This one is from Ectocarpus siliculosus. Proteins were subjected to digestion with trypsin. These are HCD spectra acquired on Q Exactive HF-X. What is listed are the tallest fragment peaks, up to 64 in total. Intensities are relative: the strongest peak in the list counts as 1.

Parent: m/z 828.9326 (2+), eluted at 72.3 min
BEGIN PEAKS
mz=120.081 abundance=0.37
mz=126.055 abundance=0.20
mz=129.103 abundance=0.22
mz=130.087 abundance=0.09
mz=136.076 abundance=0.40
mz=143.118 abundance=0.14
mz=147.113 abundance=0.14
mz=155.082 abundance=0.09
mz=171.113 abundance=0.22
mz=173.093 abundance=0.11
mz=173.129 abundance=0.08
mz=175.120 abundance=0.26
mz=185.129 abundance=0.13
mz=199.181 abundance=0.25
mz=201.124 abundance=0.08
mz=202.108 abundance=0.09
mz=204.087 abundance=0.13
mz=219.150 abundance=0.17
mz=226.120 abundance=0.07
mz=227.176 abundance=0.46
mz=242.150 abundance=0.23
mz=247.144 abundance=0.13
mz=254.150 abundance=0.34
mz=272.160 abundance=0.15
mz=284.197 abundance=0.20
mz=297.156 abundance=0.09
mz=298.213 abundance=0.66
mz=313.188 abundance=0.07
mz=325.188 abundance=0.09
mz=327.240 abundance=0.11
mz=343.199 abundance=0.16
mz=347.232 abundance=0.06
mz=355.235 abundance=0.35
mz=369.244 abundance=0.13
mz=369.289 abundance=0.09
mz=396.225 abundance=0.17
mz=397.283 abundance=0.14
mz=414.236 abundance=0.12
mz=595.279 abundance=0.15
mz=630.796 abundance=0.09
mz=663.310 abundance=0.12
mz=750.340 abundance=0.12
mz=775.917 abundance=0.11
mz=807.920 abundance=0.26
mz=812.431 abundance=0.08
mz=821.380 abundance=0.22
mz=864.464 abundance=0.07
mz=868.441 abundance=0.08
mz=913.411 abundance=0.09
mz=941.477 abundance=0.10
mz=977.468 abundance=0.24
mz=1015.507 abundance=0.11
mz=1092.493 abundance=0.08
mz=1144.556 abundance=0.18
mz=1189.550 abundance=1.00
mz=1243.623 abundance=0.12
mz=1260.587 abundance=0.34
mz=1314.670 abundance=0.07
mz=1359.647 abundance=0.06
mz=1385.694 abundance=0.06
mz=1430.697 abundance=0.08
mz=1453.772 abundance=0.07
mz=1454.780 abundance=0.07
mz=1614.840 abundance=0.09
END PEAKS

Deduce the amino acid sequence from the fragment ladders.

Precursor record: m/z 828.9326 | charge 2+ | neutral mass 1655.851 Da.

For the y series, read from the C-terminus and start from water plus a proton (19.018):
y1 175.120: +156.102 = R
y? 663.310: +488.190 = a stretch that the mass alone does not identify
y? 750.340: +87.030 = S
y? 821.380: +71.040 = A
y? 977.468: +156.088 = a gap consistent with R, or G + V
y? 1092.493: +115.025 = D
y? 1189.550: +97.057 = P
y? 1260.587: +71.037 = A
y? 1359.647: +99.060 = V
y? 1430.697: +71.050 = A
Last y ion to whole peptide (MH+): 226.16 = a gap consistent with L/I + L/I

b series, read from the N-terminus, beginning at a proton (1.007):
b2 227.176: +226.169 = a gap consistent with L/I + L/I
b3 298.213: +71.037 = A
b4 397.283: +99.070 = V

Combined: <gap 226.169>AVAPD<gap 156.088>AS<gap 488.190>R. These steps give only the mass of each gap.

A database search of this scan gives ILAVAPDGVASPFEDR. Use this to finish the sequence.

Gap 226.169 -> IL (226.168)
Gap 156.088 -> GV (156.090)
Gap 488.190 -> PFED (488.191)
Calculated mass 1655.852 Da; observed 1655.851 Da.

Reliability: 99%
What each peak is:
120.081: Imm-F
143.118: AV-CO internal
171.113: AV internal
175.120: y1
185.129: LA internal
199.181: a2
227.176: b2
242.150: AVA internal
284.197: LAV internal
298.213: b3
355.235: LAVA internal
369.289: a4
397.283: b4
595.279: y11++
630.796: y12++
663.310: y5
750.340: y6
821.380: y7
977.468: y9
1092.493: y10
1189.550: y11
1260.587: y12
1359.647: y13
1430.697: y14